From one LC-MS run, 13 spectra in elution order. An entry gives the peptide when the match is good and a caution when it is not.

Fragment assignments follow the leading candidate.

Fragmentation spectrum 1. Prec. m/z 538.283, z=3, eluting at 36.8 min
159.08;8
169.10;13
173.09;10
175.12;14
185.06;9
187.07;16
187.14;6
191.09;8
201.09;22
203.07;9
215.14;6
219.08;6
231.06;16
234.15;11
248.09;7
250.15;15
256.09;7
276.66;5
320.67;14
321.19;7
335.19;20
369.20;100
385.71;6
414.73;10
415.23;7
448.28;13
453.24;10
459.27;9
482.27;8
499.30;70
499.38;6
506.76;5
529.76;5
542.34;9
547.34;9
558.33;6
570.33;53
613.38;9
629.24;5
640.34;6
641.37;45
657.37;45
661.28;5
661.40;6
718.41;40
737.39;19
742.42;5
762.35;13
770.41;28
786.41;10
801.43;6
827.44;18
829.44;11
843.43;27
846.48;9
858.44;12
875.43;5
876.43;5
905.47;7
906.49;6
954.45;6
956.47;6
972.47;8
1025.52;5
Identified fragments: 175.12: y1; 657.37: y6; 786.41: y7; 843.43: y8; 972.47: y9; 499.30: b5; 250.15: b5(2+); 570.33: b6; 641.37: b7; 321.19: b7(2+); 770.41: b8; 385.71: b8(2+); 827.44: b9; 956.47: b10; 640.34: y6-NH3; 320.67: y6-NH3(2+); 954.45: y9-H2O; 482.27: b5-NH3; 276.66: b6-H2O(2+); 542.34: a6; 613.38: a7; 742.42: a8; 159.08: internal AS; 169.10: internal AP; 173.09: internal AE-CO; 187.07: internal EG; 201.09: internal AE
Likeliest peptide: RAIASAAEGESAPQVR
P(correct): 90%
Modifications: none | Neutral mass: 1611.827 Da

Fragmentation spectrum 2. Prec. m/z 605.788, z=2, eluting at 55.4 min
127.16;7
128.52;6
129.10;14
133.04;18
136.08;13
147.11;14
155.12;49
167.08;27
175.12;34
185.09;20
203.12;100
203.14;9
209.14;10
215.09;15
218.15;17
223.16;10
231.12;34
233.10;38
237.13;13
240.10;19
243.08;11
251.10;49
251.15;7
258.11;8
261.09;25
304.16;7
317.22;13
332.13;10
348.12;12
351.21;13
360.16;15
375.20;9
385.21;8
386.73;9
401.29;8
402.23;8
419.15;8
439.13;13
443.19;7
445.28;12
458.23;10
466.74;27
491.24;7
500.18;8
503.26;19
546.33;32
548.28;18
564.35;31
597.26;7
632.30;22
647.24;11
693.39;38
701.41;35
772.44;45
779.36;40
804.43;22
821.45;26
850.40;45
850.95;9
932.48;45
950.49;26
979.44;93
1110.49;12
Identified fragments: 147.11: y1; 218.15: y2; 317.22: y3; 445.28: y4; 546.33: y5; 693.39: y6; 821.45: y7; 950.49: y8; 261.09: b2; 129.10: y1-H2O; 804.43: y7-NH3; 932.48: y8-H2O; 466.74: y8-H2O(2+); 243.08: b2-H2O; 500.18: b4-H2O; 233.10: a2
Likeliest peptide: EMEQFTQVAK
P(correct): 99%
Modifications: none | Protein's organism: Cricetulus griseus | Neutral mass: 1209.561 Da
Likely also present: DYC[+57.0215]AHYLIR/2 at m/z 605.78, with 175.12: y1; 401.29: y3; 439.13: b3; 564.35: y4; 701.41: y5

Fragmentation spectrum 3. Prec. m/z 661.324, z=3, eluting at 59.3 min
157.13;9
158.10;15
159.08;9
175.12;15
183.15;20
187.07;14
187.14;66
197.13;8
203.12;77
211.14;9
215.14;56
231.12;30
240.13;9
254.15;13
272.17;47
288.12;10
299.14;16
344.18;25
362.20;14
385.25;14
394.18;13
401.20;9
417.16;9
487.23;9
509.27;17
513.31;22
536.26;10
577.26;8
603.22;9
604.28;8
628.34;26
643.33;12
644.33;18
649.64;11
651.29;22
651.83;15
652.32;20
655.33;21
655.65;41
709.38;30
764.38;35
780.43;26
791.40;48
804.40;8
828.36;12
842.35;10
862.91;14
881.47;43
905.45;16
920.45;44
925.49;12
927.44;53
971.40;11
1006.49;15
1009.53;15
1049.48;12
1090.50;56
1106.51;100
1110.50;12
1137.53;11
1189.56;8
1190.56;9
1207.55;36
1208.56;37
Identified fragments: 362.20: y4; 509.27: y5; 709.38: y7; 780.43: y8; 881.47: y9; 1009.53: y10; 862.91: y16(2+); 927.44: y17(2+); 603.22: b5; 487.23: b8(2+); 240.13: b2-H2O; 842.35: b7-H2O; 655.33: precursor-H2O(3+); 655.65: precursor-NH3(3+)
Likeliest peptide: KEDDDKELQTASIFGSAK
P(correct): 99%
Modifications: none | Neutral mass: 1980.950 Da
Likely also present: ITGEEYDQLPR/2 at m/z 660.82, with 175.12: y1; 215.14: b2; 272.17: y2; 385.25: y3; 401.20: b4; 513.31: y4; 628.34: y5; 791.40: y6; 920.45: y7; 1049.48: b9; 1106.51: y9; 1207.55: y10

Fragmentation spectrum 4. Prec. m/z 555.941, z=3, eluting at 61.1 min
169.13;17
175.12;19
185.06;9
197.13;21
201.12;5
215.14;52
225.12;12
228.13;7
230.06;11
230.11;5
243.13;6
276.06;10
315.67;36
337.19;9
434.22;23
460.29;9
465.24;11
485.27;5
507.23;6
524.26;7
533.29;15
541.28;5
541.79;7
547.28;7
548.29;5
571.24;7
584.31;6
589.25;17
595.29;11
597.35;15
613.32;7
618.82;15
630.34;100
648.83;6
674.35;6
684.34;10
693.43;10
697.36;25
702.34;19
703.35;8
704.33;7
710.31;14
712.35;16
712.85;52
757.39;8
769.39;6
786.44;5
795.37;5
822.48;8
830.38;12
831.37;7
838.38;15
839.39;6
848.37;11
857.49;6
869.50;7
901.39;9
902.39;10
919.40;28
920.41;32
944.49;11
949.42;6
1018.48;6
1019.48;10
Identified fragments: 175.12: y1; 434.22: y3; 533.29: y4; 630.34: y5; 315.67: y5(2+); 944.49: y9; 541.28: y10(2+); 712.35: y14(2+); 243.13: b2; 613.32: y5-NH3; 225.12: b2-H2O; 848.37: b9-H2O; 919.40: b10-H2O; 1018.48: b11-H2O; 215.14: a2; 169.13: internal VP-CO; 197.13: internal VP; 228.13: internal VQ; 541.79: y10(2+) iso1; 920.41: b10-H2O iso1
Likeliest peptide: ELGMGPHGSAVPVQMR
P(correct): 90%
Modifications: none | Protein's organism: Cricetulus griseus | Neutral mass: 1664.801 Da

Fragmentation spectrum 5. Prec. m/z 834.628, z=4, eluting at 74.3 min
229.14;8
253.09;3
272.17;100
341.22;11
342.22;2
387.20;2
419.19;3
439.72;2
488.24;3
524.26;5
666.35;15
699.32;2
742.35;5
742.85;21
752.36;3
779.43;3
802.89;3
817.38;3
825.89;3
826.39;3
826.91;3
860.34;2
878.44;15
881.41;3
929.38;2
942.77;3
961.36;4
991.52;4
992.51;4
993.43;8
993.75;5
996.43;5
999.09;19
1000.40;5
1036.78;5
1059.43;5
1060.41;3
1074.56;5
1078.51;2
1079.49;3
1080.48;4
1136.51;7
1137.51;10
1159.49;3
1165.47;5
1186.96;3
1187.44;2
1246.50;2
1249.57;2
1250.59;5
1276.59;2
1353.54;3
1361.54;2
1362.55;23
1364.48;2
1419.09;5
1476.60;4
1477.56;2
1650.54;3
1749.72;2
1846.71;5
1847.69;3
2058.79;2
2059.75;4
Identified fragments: 272.17: y2; 387.20: y3; 524.26: y4; 752.36: y6; 881.41: y7; 996.43: y8; 1159.49: y9; 1361.54: y11; 1476.60: y12; 860.34: y14(2+); 961.36: y16(2+); 1059.43: y18(2+); 1165.47: y20(2+); 999.09: y26(3+); 1036.78: y27(3+); 1079.49: y28(3+); 341.22: b3; 1080.48: b20-NH3(2+); 253.09: internal HD; 666.35: internal PISRPD
Likeliest peptide: VQIPISRPDPDPVSDNEDDSYDEEVHDPR
P(correct): 99%
Modifications: none | Protein's organism: Cricetulus griseus | Neutral mass: 3334.483 Da

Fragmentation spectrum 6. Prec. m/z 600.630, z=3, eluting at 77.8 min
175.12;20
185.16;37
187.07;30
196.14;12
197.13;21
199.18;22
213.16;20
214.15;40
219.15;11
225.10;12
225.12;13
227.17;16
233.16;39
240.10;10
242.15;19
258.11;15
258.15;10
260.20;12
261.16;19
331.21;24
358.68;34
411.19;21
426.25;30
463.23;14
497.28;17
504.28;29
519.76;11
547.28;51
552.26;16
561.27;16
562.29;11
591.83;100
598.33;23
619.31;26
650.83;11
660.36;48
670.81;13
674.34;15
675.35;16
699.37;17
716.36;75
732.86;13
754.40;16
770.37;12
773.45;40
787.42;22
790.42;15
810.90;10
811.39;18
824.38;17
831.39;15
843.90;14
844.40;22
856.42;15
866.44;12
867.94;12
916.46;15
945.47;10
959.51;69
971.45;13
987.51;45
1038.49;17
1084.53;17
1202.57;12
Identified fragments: 175.12: y1; 504.28: y4; 619.31: y5; 716.36: y6; 358.68: y6(2+); 831.39: y7; 1202.57: y10; 770.37: y13(2+); 843.90: y14(2+); 261.16: b2; 598.33: b5; 856.42: b7; 1084.53: b9; 233.16: a2; 844.40: y14(2+) iso1
Likeliest peptide: IFLSHEELDPDSIER
P(correct): 99%
Modifications: none | Neutral mass: 1798.868 Da
Likely also present: QLGELLTDGVR/2 at m/z 600.83, with 242.15: b2; 331.21: y3; 547.28: y5; 660.36: y6; 773.45: y7; 959.51: y9

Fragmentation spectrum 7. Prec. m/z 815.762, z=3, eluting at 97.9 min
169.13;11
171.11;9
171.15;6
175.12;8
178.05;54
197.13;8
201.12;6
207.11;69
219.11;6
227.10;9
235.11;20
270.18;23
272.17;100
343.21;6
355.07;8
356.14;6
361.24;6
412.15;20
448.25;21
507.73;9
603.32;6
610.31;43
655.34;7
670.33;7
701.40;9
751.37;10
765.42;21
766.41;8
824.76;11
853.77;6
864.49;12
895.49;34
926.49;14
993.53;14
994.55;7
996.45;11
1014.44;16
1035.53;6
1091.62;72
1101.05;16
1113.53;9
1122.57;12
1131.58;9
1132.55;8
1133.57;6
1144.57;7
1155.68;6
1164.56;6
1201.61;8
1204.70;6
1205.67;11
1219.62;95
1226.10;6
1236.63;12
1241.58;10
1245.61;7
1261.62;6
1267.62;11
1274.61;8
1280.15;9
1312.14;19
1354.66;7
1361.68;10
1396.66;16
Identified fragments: 175.12: y1; 343.21: y3; 895.49: y8; 448.25: y8(2+); 994.55: y9; 1091.62: y10; 1204.70: y11; 1014.44: b10; 507.73: b10(2+); 1113.53: b11; 1241.58: b12; 1354.66: b13; 765.42: y14-NH3(2+); 751.37: b8-NH3; 996.45: b10-H2O
Likeliest peptide: EASKPSPAMDVQLPVPNLEVPAR
P(correct): 90%
Modifications: none | Protein's organism: Cricetulus griseus | Neutral mass: 2444.264 Da

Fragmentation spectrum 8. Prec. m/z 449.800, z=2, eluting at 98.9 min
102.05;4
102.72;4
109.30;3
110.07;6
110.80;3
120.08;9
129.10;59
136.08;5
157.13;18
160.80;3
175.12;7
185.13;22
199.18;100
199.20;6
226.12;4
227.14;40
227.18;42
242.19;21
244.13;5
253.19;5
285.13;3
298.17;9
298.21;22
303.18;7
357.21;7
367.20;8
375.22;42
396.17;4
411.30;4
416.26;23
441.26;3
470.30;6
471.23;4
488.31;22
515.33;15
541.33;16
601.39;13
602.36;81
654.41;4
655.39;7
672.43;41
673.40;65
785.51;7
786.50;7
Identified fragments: 375.22: y3; 488.31: y4; 601.39: y5; 672.43: y6; 785.51: y7; 227.18: b2; 298.21: b3; 411.30: b4; 357.21: y3-H2O; 470.30: y4-H2O; 199.18: a2
Likeliest peptide: LLALIKDL
P(correct): 99%
Modifications: none | Neutral mass: 897.585 Da

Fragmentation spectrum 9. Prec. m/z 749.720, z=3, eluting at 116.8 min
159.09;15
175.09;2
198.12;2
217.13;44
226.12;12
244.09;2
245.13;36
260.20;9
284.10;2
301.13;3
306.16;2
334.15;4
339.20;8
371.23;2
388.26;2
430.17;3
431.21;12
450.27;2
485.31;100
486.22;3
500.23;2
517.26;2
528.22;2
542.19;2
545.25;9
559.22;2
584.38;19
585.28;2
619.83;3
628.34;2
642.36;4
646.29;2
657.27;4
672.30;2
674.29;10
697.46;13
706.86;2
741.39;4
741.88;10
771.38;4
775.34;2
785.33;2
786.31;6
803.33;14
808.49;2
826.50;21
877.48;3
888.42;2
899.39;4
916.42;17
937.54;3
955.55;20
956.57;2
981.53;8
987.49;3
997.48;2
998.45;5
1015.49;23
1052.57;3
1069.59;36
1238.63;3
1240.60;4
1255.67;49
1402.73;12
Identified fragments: 642.36: y5; 981.53: y8
Likeliest peptide: LLQFMEQNVYPLEPELQR
P(correct): 60%
Neutral mass: 2246.138 Da

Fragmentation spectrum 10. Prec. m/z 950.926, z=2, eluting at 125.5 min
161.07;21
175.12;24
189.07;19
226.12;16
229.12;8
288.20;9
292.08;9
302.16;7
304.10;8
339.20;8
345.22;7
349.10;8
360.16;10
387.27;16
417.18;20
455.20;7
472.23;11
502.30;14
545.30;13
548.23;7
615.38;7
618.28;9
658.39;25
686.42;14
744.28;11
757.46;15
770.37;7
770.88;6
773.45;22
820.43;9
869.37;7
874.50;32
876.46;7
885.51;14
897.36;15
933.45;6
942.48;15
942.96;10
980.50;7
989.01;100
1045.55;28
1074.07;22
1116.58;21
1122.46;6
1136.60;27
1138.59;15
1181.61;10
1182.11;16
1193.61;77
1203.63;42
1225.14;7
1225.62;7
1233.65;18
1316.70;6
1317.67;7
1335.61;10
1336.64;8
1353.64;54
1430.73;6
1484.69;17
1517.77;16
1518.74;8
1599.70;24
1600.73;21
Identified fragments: 175.12: y1; 288.20: y2; 387.27: y3; 502.30: y4; 615.38: y5; 686.42: y6; 773.45: y7; 874.50: y8; 1136.60: y10; 1193.61: y11; 1353.64: y12; 1484.69: y13; 1599.70: y14; 189.07: b2; 302.16: b3; 417.18: b4; 548.23: b5; 1335.61: y12-H2O; 1336.64: y12-NH3; 161.07: a2; 229.12: internal LD; 292.08: internal MC[+57.0215]; 349.10: internal MC[+57.0215]G; 360.16: internal MLD
Likeliest peptide: GMLDMC[+57.0215]GFDTSALDVIR
P(correct): 99%
Modifications: carbamidomethylation on C6 | Protein's organism: Cricetulus griseus | Neutral mass: 1899.837 Da

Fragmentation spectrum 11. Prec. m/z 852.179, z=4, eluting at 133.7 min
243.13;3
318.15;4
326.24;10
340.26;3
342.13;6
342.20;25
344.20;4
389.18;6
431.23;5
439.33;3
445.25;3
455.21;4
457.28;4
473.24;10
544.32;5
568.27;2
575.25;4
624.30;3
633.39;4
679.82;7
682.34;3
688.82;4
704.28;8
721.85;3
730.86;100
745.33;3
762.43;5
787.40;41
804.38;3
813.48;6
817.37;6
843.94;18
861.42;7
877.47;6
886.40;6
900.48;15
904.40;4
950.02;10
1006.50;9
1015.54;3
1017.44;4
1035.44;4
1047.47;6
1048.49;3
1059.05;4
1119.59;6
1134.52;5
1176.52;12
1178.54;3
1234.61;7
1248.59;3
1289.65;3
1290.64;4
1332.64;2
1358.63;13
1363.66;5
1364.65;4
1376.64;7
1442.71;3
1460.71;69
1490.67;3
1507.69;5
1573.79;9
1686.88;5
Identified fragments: 633.39: y6; 762.43: y7; 877.47: y8; 1006.50: y9; 1119.59: y10; 1234.61: y11; 1363.66: y12; 682.34: y12(2+); 1460.71: y13; 730.86: y13(2+); 1573.79: y14; 787.40: y14(2+); 1686.88: y15; 843.94: y15(2+); 900.48: y16(2+); 950.02: y17(2+); 1015.54: y18(2+); 1059.05: y19(2+); 342.20: b3; 473.24: b4; 861.42: b7; 1047.47: b9; 1176.52: b10; 1376.64: b12; 1507.69: b13; 1442.71: y13-H2O; 721.85: y13-H2O(2+); 1358.63: b12-H2O; 1490.67: b13-NH3; 445.25: a4; 243.13: internal LE; 318.15: internal SMV; 326.24: internal VIL; 340.26: internal ILL; 342.13: internal PED; 344.20: internal MVI; 389.18: internal PYQ; 431.23: internal LSMV; 439.33: internal VILL; 455.21: internal LPED; 457.28: internal MVIL; 575.25: internal PYQGE; 704.28: internal PYQGEE
Likeliest peptide: VLEMPYQGEELSMVILLPEDIEDESTGLKK
P(correct): 99%
Modifications: none | Protein's organism: Cricetulus griseus | Neutral mass: 3404.687 Da

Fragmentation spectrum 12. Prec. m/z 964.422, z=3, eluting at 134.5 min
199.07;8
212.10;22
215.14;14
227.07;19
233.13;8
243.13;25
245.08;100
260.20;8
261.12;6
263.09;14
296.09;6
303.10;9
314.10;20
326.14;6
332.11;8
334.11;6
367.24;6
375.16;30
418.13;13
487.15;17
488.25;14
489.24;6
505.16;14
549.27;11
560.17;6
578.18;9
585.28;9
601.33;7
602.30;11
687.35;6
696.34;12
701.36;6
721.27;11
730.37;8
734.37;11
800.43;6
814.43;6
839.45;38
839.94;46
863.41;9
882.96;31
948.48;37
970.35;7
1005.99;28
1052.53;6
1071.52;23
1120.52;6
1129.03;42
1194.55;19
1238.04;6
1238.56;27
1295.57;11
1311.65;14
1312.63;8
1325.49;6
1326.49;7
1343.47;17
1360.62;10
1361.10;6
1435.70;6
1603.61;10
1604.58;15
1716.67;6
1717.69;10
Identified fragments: 263.09: y2; 863.41: y7; 970.35: b9; 1343.47: b12; 1603.61: b14; 1716.67: b15; 245.08: y2-H2O; 1325.49: b12-H2O; 1326.49: b12-H2O iso1; 1717.69: b15 iso1
Likeliest peptide: GSTEESESYEEDPYLVVNPNYLLED
P(correct): 90%
Modifications: none | Protein's organism: Cricetulus griseus | Neutral mass: 2890.244 Da

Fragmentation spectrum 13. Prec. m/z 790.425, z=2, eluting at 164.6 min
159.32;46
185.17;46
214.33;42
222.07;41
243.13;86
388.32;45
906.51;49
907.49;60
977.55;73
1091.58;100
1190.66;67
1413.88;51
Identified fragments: 906.51: y8; 977.55: y9; 1091.58: y10; 1190.66: y11; 243.13: b2
Likeliest peptide: ELFVNADLYIVAGR
P(correct): 90%
Modifications: none | Neutral mass: 1578.835 Da

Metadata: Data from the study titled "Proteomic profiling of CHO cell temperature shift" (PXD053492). Sample organism: Cricetulus griseus. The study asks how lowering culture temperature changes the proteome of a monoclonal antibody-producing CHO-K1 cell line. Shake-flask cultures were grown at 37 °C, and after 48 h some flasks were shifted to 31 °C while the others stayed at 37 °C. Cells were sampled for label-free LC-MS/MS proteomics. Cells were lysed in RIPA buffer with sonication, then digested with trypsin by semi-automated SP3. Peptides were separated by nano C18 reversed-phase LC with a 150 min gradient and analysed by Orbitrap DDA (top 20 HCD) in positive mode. Sample conditions: strain: CHO-K1 (monoclonal antibody producing); material: cells; medium: SFM-II; treatment: 37 °C (no shift). The digestion used trypsin. Note that the data were acquired on Orbitrap Eclipse with HCD fragmentation.